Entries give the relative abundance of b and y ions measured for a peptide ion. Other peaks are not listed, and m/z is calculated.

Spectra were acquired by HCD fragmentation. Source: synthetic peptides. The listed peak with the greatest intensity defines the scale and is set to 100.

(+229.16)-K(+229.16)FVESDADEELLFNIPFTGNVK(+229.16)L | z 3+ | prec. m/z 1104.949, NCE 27
489.3598, 5 y2
552.8344, 24 y8 2+
582.8369, 3 b6 2+
588.4282, 2 y3
609.3764, 3 y9 2+
675.8689, 6 b8 2+
702.4711, 2 y4
740.3902, 3 b9 2+
759.4926, 6 y5
804.9115, 21 b10 2+
860.5403, 5 y6
861.4536, 45 b11 2+
917.9955, 52 b12 2+
962.6075, 1 b4
991.5298, 25 b13 2+
1007.6087, 3 y7
1039.5721, 2 y16 2+
1048.5513, 51 b14 2+
1104.6615, 100 y8
1105.0933, 50 b15 2+
1164.6665, 1 b6
1217.7455, 5 y9
1331.7885, 7 y10
1350.7306, 1 b8
1478.8568, 4 y11

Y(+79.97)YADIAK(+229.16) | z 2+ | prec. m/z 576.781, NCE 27
376.2757, 32 y1
407.1003, 50 b2
447.3128, 100 y2
455.2658, 2 y6 2+
478.1374, 18 b3
560.3969, 33 y3
593.1643, 27 b4
675.4238, 45 y4
706.2484, 8 b5
746.4610, 39 y5
777.2855, 2 b6

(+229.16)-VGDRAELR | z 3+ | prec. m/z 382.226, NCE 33
175.1190, 54 y1
244.6450, 2 y4 2+
288.2030, 83 y2
322.6956, 83 y5 2+
329.1977, 30 b4 2+
329.2386, 15 b1
364.7163, 8 b5 2+
380.2090, 3 y6 2+
386.2601, 17 b2
408.7198, 15 y7 2+
417.2456, 23 y3
429.2375, 100 b6 2+
485.7796, 23 b7 2+
488.2827, 39 y4
501.2870, 48 b3

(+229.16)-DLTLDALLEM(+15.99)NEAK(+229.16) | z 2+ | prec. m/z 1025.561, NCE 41
345.1971, 71 b1
376.2757, 35 y1
447.3128, 31 y2
458.2812, 30 b2
559.3289, 36 b3
576.3555, 9 y3
672.4130, 14 b4
690.3984, 13 y4
787.4399, 100 b5
858.4770, 57 b6
971.5611, 40 b7
1084.6451, 17 b8
1213.6877, 9 b9

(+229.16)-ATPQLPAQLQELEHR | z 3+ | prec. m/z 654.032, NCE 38
175.1190, 18 y1
301.2073, 9 b1
312.1779, 29 y2
402.2550, 63 b2
441.2205, 8 y3
462.7485, 1 y7 2+
526.7778, 1 y8 2+
554.3045, 14 y4
562.2964, 1 y9 2+
610.8228, 7 y10 2+
627.3663, 100 b4
683.3471, 16 y5
740.4504, 49 b5
811.4057, 22 y6
908.5403, 5 b7
924.4897, 18 y7
1052.5483, 8 y8
1123.5854, 8 y9
1220.6382, 20 y10

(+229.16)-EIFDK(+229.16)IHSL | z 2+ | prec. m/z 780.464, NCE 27
110.0706, 2 imm(H)
132.1019, 2 y1
356.1928, 21 y3
359.2128, 18 b1
469.2769, 4 y4
472.2969, 15 b2
546.3287, 11 b5 2+
601.3608, 2 y8 2+
602.8707, 24 b6 2+
619.3653, 6 b3
671.4002, 100 b7 2+
714.9162, 56 b8 2+
734.3922, 54 b4
826.5348, 47 y5
941.5618, 6 y6
1088.6301, 9 y7
1091.6501, 6 b5
1201.7142, 7 y8
1204.7341, 12 b6

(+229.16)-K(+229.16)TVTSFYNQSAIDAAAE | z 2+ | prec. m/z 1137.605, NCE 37
148.0604, 8 y1
219.0975, 11 y2
587.4281, 31 b1
688.4758, 18 b2
700.4030, 93 b8 2+
764.4322, 100 b9 2+
787.5442, 22 b3
807.9482, 63 b10 2+
843.4668, 24 b11 2+
888.5919, 22 b4
900.0088, 5 b12 2+
957.5223, 31 b13 2+
975.6239, 20 b5
993.0408, 6 b14 2+
1122.6923, 27 b6
1285.7556, 19 b7
1399.7986, 19 b8

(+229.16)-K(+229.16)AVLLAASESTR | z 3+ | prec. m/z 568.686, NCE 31
175.1190, 19 y1
276.1666, 3 y2
294.2177, 14 b1 2+
329.7362, 31 b2 2+
363.1987, 24 y3
379.2704, 100 b3 2+
435.8125, 90 b4 2+
492.2412, 2 y4
492.3545, 67 b5 2+
527.8730, 47 b6 2+
563.3916, 22 b7 2+
579.2733, 10 y5
587.4281, 1 b1
606.9077, 10 b8 2+
650.3104, 12 y6
671.4290, 11 b9 2+
714.9449, 4 b10 2+
721.3475, 18 y7
765.4688, 2 b11 2+
834.4316, 12 y8
870.6177, 2 b4
947.5156, 11 y9
1046.5841, 2 y10
1117.6212, 2 y11